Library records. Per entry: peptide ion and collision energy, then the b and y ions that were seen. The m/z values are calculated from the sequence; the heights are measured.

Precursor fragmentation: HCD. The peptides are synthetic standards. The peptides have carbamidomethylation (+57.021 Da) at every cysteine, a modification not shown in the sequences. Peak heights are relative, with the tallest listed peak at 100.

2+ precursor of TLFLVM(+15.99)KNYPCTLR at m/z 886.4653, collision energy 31
m/z 175.119 (I 17) = y1
m/z 215.139 (I 61) = b2
m/z 288.203 (I 5) = y2
m/z 362.207 (I 100) = b3
m/z 389.251 (I 5) = y3
m/z 475.292 (I 44) = b4
m/z 526.271 (I 5) = y8(2+)
m/z 549.281 (I 5) = y4
m/z 574.360 (I 15) = b5
m/z 599.789 (I 17) = y9(2+)
m/z 646.334 (I 73) = y5
m/z 649.323 (I 20) = y10(2+)
m/z 705.865 (I 20) = y11(2+)
m/z 721.395 (I 2) = b6
m/z 779.399 (I 39) = y12(2+)
m/z 809.397 (I 44) = y6
m/z 835.941 (I 2) = y13(2+)
m/z 923.440 (I 83) = y7
m/z 963.533 (I 5) = b8
m/z 1051.535 (I 59) = y8
m/z 1126.597 (I 7) = b9
m/z 1198.571 (I 46) = y9
m/z 1297.639 (I 29) = y10
m/z 1410.723 (I 10) = y11
m/z 1557.792 (I 5) = y12

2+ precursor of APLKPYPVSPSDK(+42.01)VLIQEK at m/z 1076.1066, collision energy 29
m/z 169.097 (I 81) = b2
m/z 276.155 (I 10) = y2
m/z 282.181 (I 100) = b3
m/z 404.214 (I 43) = y3
m/z 410.276 (I 89) = b4
m/z 517.298 (I 34) = y4
m/z 630.382 (I 28) = y5
m/z 670.392 (I 48) = b6
m/z 729.451 (I 8) = y6
m/z 741.414 (I 23) = y13(2+)
m/z 761.419 (I 11) = b14(2+)
m/z 817.961 (I 11) = b15(2+)
m/z 866.513 (I 9) = b8
m/z 899.556 (I 23) = y7
m/z 935.520 (I 31) = y16(2+)
m/z 953.545 (I 12) = b9
m/z 992.062 (I 8) = y17(2+)
m/z 1198.668 (I 33) = y10
m/z 1252.657 (I 6) = b12
m/z 1285.700 (I 23) = y11
m/z 1481.821 (I 56) = y13
m/z 1521.831 (I 7) = b14
m/z 1741.937 (I 84) = y15

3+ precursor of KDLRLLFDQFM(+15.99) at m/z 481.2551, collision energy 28
m/z 166.053 (I 100) = y1
m/z 244.129 (I 2) = b2
m/z 313.122 (I 25) = y2
m/z 370.245 (I 3) = b6(2+)
m/z 443.779 (I 4) = b7(2+)
m/z 501.293 (I 23) = b8(2+)
m/z 513.314 (I 1) = b4
m/z 565.322 (I 83) = b9(2+)
m/z 638.856 (I 54) = b10(2+)
m/z 739.482 (I 3) = b6
m/z 886.551 (I 4) = b7
m/z 1001.578 (I 5) = b8
m/z 1129.636 (I 7) = b9

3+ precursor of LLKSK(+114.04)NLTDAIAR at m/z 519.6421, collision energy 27
m/z 175.119 (I 6) = y1
m/z 227.175 (I 24) = b2
m/z 246.156 (I 10) = y2
m/z 323.680 (I 6) = y6(2+)
m/z 342.724 (I 4) = b5(2+)
m/z 355.270 (I 2) = b3
m/z 359.240 (I 17) = y3
m/z 380.222 (I 2) = y7(2+)
m/z 399.745 (I 8) = b6(2+)
m/z 430.277 (I 39) = y4
m/z 437.243 (I 1) = y8(2+)
m/z 456.287 (I 19) = b7(2+)
m/z 506.811 (I 17) = b8(2+)
m/z 545.304 (I 100) = y5
m/z 558.312 (I 3) = y9(2+)
m/z 564.325 (I 8) = b9(2+)
m/z 599.843 (I 5) = b10(2+)
m/z 601.828 (I 12) = y10(2+)
m/z 646.352 (I 89) = y6
m/z 665.875 (I 94) = y11(2+)
m/z 684.440 (I 5) = b5
m/z 722.418 (I 38) = y12(2+)
m/z 759.436 (I 12) = y7
m/z 798.483 (I 13) = b6
m/z 873.479 (I 8) = y8
m/z 911.567 (I 4) = b7
m/z 1202.649 (I 1) = y10

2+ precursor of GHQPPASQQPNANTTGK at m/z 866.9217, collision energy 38
m/z 147.113 (I 4) = y1
m/z 195.088 (I 100) = b2
m/z 204.134 (I 11) = y2
m/z 305.182 (I 11) = y3
m/z 323.146 (I 49) = b3
m/z 406.230 (I 7) = y4
m/z 520.273 (I 6) = y5
m/z 591.310 (I 6) = y6
m/z 657.326 (I 1) = y13(2+)
m/z 675.321 (I 2) = b7
m/z 705.852 (I 15) = y14(2+)
m/z 802.405 (I 44) = y8
m/z 930.464 (I 4) = y9
m/z 931.438 (I 4) = b9
m/z 1145.555 (I 4) = y11
m/z 1216.592 (I 4) = y12
m/z 1313.644 (I 8) = y13
m/z 1410.697 (I 23) = y14

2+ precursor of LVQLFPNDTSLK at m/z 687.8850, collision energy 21
m/z 147.113 (I 2) = y1
m/z 213.160 (I 15) = b2
m/z 341.218 (I 50) = b3
m/z 347.229 (I 1) = y3
m/z 387.703 (I 6) = y7(2+)
m/z 448.277 (I 2) = y4
m/z 454.302 (I 32) = b4
m/z 461.237 (I 2) = y8(2+)
m/z 581.809 (I 74) = y10(2+)
m/z 601.371 (I 38) = b5
m/z 631.343 (I 6) = y11(2+)
m/z 677.346 (I 2) = y6
m/z 774.399 (I 100) = y7
m/z 921.468 (I 55) = y8
m/z 1034.552 (I 30) = y9
m/z 1162.610 (I 14) = y10

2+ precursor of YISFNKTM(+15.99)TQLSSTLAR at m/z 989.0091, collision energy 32
m/z 175.119 (I 66) = y1
m/z 246.156 (I 24) = y2
m/z 277.155 (I 90) = b2
m/z 359.240 (I 21) = y3
m/z 364.187 (I 66) = b3
m/z 460.288 (I 14) = y4
m/z 547.320 (I 41) = y5
m/z 625.298 (I 10) = b5
m/z 634.352 (I 76) = y6
m/z 676.864 (I 38) = y12(2+)
m/z 733.885 (I 28) = y13(2+)
m/z 747.436 (I 55) = y7
m/z 753.393 (I 17) = b6
m/z 807.419 (I 28) = y14(2+)
m/z 850.935 (I 62) = y15(2+)
m/z 854.441 (I 24) = b7
m/z 875.495 (I 83) = y8
m/z 907.477 (I 14) = y16(2+)
m/z 976.542 (I 100) = y9
m/z 1001.476 (I 7) = b8
m/z 1123.578 (I 52) = y10
m/z 1224.625 (I 90) = y11
m/z 1343.666 (I 7) = b11
m/z 1352.720 (I 24) = y12
m/z 1466.763 (I 28) = y13
m/z 1700.864 (I 14) = y15

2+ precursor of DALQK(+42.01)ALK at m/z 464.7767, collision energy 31
m/z 147.113 (I 44) = y1
m/z 187.071 (I 48) = b2
m/z 260.197 (I 25) = y2
m/z 300.155 (I 11) = b3
m/z 315.203 (I 5) = y5(2+)
m/z 331.234 (I 26) = y3
m/z 371.745 (I 35) = y6(2+)
m/z 428.214 (I 4) = b4
m/z 501.340 (I 82) = y4
m/z 598.320 (I 3) = b5
m/z 629.398 (I 100) = y5
m/z 669.357 (I 4) = b6
m/z 742.482 (I 95) = y6
m/z 813.519 (I 16) = y7

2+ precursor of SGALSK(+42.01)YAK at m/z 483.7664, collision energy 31
m/z 145.061 (I 49) = b2
m/z 147.113 (I 9) = y1
m/z 216.098 (I 48) = b3
m/z 218.150 (I 10) = y2
m/z 329.182 (I 4) = b4
m/z 376.221 (I 10) = y6(2+)
m/z 381.213 (I 18) = y3
m/z 551.319 (I 16) = y4
m/z 638.351 (I 100) = y5
m/z 751.435 (I 50) = y6
m/z 822.472 (I 21) = y7
m/z 879.493 (I 11) = y8

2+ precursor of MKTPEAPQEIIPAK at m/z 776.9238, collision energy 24
m/z 260.143 (I 60) = b2
m/z 315.203 (I 60) = y3
m/z 361.190 (I 70) = b3
m/z 428.287 (I 10) = y4
m/z 596.832 (I 30) = y11(2+)
m/z 647.356 (I 45) = y12(2+)
m/z 658.323 (I 10) = b6
m/z 711.404 (I 10) = y13(2+)
m/z 895.525 (I 25) = y8
m/z 966.562 (I 10) = y9
m/z 1125.561 (I 5) = b10
m/z 1192.657 (I 100) = y11
m/z 1238.645 (I 40) = b11
m/z 1293.705 (I 40) = y12

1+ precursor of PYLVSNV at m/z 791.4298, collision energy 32
m/z 232.129 (I 6) = y2
m/z 261.123 (I 97) = b2
m/z 319.161 (I 6) = y3
m/z 374.207 (I 100) = b3
m/z 418.230 (I 3) = y4
m/z 473.276 (I 18) = b4
m/z 531.314 (I 2) = y5
m/z 560.308 (I 6) = b5
m/z 674.351 (I 2) = b6

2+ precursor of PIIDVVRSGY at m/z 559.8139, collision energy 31
m/z 182.081 (I 3) = y1
m/z 211.144 (I 77) = b2
m/z 324.228 (I 8) = b3
m/z 397.250 (I 2) = b7(2+)
m/z 439.255 (I 10) = b4
m/z 469.277 (I 1) = b9(2+)
m/z 482.236 (I 6) = y4
m/z 538.324 (I 2) = b5
m/z 581.304 (I 15) = y5
m/z 680.373 (I 22) = y6
m/z 795.400 (I 50) = y7
m/z 908.484 (I 100) = y8
m/z 1021.568 (I 16) = y9

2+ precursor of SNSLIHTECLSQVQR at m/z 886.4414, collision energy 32
m/z 175.119 (I 13) = y1
m/z 202.082 (I 12) = b2
m/z 289.114 (I 34) = b3
m/z 303.178 (I 6) = y2
m/z 402.198 (I 26) = b4
m/z 402.246 (I 5) = y3
m/z 515.282 (I 10) = b5
m/z 530.305 (I 4) = y4
m/z 617.337 (I 15) = y5
m/z 629.304 (I 53) = y10(2+)
m/z 652.341 (I 23) = b6
m/z 685.846 (I 11) = y11(2+)
m/z 730.421 (I 4) = y6
m/z 742.388 (I 6) = y12(2+)
m/z 753.389 (I 10) = b7
m/z 785.904 (I 9) = y13(2+)
m/z 882.432 (I 4) = b8
m/z 890.451 (I 21) = y7
m/z 1019.494 (I 35) = y8
m/z 1120.542 (I 89) = y9
m/z 1257.600 (I 100) = y10
m/z 1370.685 (I 29) = y11

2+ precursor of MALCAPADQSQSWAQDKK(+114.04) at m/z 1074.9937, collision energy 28
m/z 203.085 (I 17) = b2
m/z 261.156 (I 11) = y1
m/z 316.169 (I 20) = b3
m/z 389.251 (I 16) = y2
m/z 476.200 (I 17) = b4
m/z 504.278 (I 17) = y3
m/z 547.237 (I 22) = b5
m/z 632.336 (I 14) = y4
m/z 644.289 (I 4) = b6
m/z 703.373 (I 34) = y5
m/z 715.327 (I 4) = b7
m/z 717.834 (I 2) = y11(2+)
m/z 801.879 (I 61) = y13(2+)
m/z 830.354 (I 6) = b8
m/z 837.398 (I 26) = y14(2+)
m/z 889.453 (I 15) = y6
m/z 917.413 (I 22) = y15(2+)
m/z 958.412 (I 5) = b9
m/z 973.955 (I 22) = y16(2+)
m/z 976.485 (I 25) = y7
m/z 1009.473 (I 6) = y17(2+)
m/z 1045.444 (I 2) = b10
m/z 1104.543 (I 8) = y8
m/z 1173.503 (I 3) = b11
m/z 1191.575 (I 20) = y9
m/z 1260.535 (I 3) = b12
m/z 1319.634 (I 16) = y10
m/z 1434.661 (I 12) = y11
m/z 1446.614 (I 2) = b13
m/z 1505.698 (I 7) = y12
m/z 1517.651 (I 2) = b14
m/z 1602.751 (I 100) = y13
m/z 1645.710 (I 2) = b15
m/z 1673.788 (I 20) = y14
m/z 1833.818 (I 3) = y15